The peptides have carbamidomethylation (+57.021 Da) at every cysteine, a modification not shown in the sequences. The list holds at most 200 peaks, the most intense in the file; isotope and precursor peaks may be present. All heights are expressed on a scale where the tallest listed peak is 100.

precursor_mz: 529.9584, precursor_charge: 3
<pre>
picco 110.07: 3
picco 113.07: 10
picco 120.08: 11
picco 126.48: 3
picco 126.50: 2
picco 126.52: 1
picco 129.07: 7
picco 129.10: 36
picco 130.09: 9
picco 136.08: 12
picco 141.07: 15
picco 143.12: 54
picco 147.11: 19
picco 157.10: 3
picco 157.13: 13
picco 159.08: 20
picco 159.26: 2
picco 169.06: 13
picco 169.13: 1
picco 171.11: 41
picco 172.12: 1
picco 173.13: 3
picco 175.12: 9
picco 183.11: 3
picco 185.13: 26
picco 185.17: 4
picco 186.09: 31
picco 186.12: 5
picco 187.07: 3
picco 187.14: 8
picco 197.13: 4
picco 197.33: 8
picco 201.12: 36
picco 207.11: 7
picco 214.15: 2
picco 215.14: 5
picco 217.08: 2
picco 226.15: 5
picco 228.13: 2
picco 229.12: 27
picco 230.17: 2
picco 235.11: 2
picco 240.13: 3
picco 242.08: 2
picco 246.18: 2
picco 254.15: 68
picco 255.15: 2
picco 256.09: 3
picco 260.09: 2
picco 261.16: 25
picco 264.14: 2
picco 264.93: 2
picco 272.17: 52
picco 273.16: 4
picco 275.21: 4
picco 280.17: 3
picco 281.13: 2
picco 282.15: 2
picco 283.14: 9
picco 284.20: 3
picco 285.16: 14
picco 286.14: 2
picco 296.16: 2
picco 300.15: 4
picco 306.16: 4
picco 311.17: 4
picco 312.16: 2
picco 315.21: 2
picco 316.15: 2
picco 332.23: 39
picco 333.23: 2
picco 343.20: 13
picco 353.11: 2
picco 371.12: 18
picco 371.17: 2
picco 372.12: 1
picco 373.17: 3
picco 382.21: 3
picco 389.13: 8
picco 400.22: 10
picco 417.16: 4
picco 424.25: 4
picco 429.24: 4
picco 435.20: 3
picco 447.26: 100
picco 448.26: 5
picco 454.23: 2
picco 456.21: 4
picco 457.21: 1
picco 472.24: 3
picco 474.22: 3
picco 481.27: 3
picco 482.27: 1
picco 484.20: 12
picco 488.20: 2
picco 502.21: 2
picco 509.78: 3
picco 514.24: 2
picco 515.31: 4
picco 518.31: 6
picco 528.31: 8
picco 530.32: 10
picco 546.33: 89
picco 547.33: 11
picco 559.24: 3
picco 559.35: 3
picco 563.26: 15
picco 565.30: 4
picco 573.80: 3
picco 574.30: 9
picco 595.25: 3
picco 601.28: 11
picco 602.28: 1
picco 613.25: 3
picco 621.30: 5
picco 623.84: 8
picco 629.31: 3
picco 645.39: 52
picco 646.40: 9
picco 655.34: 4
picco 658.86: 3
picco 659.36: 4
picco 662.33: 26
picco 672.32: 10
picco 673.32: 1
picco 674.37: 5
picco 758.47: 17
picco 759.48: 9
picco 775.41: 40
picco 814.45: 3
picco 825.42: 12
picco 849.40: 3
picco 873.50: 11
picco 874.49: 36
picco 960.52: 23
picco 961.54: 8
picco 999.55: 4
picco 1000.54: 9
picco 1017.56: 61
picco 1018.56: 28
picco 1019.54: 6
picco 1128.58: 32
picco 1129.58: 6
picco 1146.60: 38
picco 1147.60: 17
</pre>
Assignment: GTIAVEGSDLVVN[Deamidated]GKK - 0.99
Monoisotopic mass: 1586.8516 Da; Cleavages seen: 13 of 15; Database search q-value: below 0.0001; Protein: Glyceraldehyde-3-phosphate dehydrogenase (GPD, Q8WZN0); Position in protein: 57-72; Organism: Sordaria macrospora
What each peak is: 129.10 [y1-H2O] | 130.09 [y1-NH3] | 141.07 [b2-H2O] | 143.12 [internal-AV-CO] | 147.11 [y1] | 157.13 [internal-IA-CO] | 159.08 [b2] | 169.06 [internal-EG-H2O] | 171.11 [internal-AV] | 172.12 [internal-AV M+1] | 185.13 [internal-IA] | 186.12 [internal-GK] | 187.07 [internal-EG] | 187.14 [internal-TI-CO] | 197.13 [internal-TI-H2O] | 201.12 [internal-VE-CO] | 215.14 [internal-TI] | 229.12 [internal-VE] | 242.08 [internal-GSD-H2O] | 254.15 [b3-H2O] | 255.15 [b3-H2O M+1] | 260.09 [internal-GSD] | 275.21 [y2] | 284.20 [internal-IAV] | 286.14 [internal-VEG] | 300.15 [internal-AVE] | 315.21 [y3-NH3] | 316.15 [internal-SDL] | 332.23 [y3] | 333.23 [y3 M+1] | 343.20 [b4] | 373.17 [internal-VEGS] | 389.13 [internal-EGSD] | 400.22 [internal-VN[Deamidated]GK] | 424.25 [b5-H2O] | 429.24 [y4-H2O] | 447.26 [y4] | 448.26 [y4 M+1] | 546.33 [y5] | 547.33 [y5 M+1] | 565.30 [y11-NH3 2+] | 573.80 [y11 2+] | 645.39 [y6] | 646.40 [y6 M+1] | 658.86 [y13 2+] | 758.47 [y7] | 759.48 [y7 M+1] | 873.50 [y8] | 999.55 [y10-H2O] | 1000.54 [y10-NH3] | 1017.56 [y10] | 1018.56 [y10 M+1] | 1128.58 [y11-H2O] | 1129.58 [y11-H2O M+1] | 1146.60 [y11] | 1147.60 [y11 M+1]

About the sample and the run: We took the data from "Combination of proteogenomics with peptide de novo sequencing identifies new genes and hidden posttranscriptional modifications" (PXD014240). In terms of species, the sample is from Sordaria macrospora. Experimental condition: strain: R19027 (wild type); genotype: wild type; genome: PRJNA391581; material: mycelium; time: 7 days; medium: BMM liquid medium; method: trypsin digestion, pH 8. The digesting enzyme was trypsin.